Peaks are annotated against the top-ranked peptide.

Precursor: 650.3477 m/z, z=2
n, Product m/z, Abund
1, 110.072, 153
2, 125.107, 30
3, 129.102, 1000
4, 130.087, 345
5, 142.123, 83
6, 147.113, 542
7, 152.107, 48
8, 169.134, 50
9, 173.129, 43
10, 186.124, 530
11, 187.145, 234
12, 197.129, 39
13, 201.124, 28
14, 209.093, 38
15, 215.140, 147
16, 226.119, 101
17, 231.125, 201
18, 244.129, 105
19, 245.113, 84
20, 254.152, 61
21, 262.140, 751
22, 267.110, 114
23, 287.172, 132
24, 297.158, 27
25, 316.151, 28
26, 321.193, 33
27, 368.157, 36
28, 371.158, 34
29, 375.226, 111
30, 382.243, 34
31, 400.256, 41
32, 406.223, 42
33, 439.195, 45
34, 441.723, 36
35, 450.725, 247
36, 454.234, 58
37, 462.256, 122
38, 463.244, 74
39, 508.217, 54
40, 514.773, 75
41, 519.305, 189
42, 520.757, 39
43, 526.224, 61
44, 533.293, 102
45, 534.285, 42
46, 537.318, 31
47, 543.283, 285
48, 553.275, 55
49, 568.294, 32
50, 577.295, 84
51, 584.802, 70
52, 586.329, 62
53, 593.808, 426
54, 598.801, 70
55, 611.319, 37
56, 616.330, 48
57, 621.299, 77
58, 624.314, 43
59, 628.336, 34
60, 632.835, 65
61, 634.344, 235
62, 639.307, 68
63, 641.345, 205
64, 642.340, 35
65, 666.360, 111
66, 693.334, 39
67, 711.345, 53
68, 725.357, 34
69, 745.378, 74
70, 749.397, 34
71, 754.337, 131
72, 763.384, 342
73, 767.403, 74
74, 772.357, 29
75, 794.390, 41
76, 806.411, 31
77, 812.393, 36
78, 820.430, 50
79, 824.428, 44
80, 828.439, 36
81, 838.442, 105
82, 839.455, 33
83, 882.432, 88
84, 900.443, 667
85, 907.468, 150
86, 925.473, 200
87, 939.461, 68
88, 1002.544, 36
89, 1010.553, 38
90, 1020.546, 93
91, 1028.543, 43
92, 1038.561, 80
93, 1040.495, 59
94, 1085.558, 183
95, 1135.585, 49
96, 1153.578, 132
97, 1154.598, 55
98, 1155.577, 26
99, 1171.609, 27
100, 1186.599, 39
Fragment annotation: 147.113 (y1), 262.140 (y2), 375.226 (y3), 462.256 (y4), 533.293 (y5), 634.344 (y6), 763.384 (y7), 900.443 (y8), 450.725 (y8²⁺), 1028.543 (y9), 514.773 (y9²⁺), 1085.558 (y10), 543.283 (y10²⁺), 1186.599 (y11), 593.808 (y11²⁺), 215.140 (b2), 400.256 (b4), 537.318 (b5), 666.360 (b6), 767.403 (b7), 838.442 (b8), 925.473 (b9), 463.244 (b9²⁺), 1038.561 (b10), 1153.578 (b11), 577.295 (b11²⁺), 129.102 (y1-H2O), 130.087 (y1-NH3), 244.129 (y2-H2O), 245.113 (y2-NH3), 616.330 (y6-H2O), 745.378 (y7-H2O), 882.432 (y8-H2O), 441.723 (y8-H2O²⁺), 584.802 (y11-H2O²⁺), 197.129 (b2-H2O), 254.152 (b3-H2O), 382.243 (b4-H2O), 519.305 (b5-H2O), 749.397 (b7-H2O), 820.430 (b8-H2O), 907.468 (b9-H2O), 454.234 (b9-H2O²⁺), 1020.546 (b10-H2O), 1135.585 (b11-H2O), 568.294 (b11-H2O²⁺), 187.145 (a2), 641.345 (prec-H2O²⁺), 173.129 (int(SI-CO)), 186.124 (int(GK)), 201.124 (int(SI)), 267.110 (int(HE)), 287.172 (int(TGK)), 316.151 (int(SID)), 368.157 (int(HET)), 439.195 (int(HETA)), 110.072 (imm(H))
Match: LTGKHETASIDK
P(correct): 99%
Calculated monoisotopic mass: 1298.6830 Da
Mass error: -1.7 ppm
Share of listed intensity explained: 81%
Cleavages seen: 11 of 11
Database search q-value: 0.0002
Measured neutral mass: 1298.681 Da
Order taken from the database: none

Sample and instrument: The digestion used trypsin. Precursor fragmentation: HCD.